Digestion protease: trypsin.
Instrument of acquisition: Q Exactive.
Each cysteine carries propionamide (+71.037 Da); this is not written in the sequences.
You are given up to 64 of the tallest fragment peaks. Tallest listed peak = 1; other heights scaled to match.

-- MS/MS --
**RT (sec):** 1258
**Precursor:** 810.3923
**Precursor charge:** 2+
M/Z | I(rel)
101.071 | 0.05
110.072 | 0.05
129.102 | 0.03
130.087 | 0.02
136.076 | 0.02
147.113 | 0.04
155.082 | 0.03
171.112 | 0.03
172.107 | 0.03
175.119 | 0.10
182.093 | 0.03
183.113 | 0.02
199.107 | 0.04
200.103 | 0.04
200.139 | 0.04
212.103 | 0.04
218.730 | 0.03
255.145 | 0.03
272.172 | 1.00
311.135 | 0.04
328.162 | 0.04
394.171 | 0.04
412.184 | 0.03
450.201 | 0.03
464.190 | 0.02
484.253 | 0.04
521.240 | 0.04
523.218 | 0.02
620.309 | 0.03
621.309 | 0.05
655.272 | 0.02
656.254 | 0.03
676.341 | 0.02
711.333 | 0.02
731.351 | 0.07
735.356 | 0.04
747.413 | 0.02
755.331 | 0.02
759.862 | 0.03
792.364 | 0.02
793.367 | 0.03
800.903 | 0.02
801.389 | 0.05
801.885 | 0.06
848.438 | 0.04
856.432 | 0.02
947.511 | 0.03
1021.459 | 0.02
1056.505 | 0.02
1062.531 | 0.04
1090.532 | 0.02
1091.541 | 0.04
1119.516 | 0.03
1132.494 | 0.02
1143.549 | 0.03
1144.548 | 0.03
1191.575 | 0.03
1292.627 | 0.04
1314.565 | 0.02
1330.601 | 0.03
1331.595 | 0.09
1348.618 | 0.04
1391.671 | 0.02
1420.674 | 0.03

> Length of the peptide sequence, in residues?
Residues: 14.

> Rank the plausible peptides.
QAQTEDVLNHPDPR
Conf.: strong, 95%

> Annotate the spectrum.
175.119	y1
272.172	y2
484.253	y4
621.309	y5
735.356	y6
848.438	y7
947.511	y8
1062.531	y9
1191.575	y10
1292.627	y11
1420.674	y12
200.103	b2
328.162	b3
1348.618	b12
255.145	y2-17
182.093	b2-18
311.135	b3-17
412.184	b4-17
655.272	b6-18
656.254	b6-17
755.331	b7-17
1119.516	b10-17
1330.601	b12-18
1331.595	b12-17
101.071	a1
172.107	a2
801.389	precursor-18^2+
801.885	precursor-17^2+
464.190	internal-NHPD
110.072	immonium H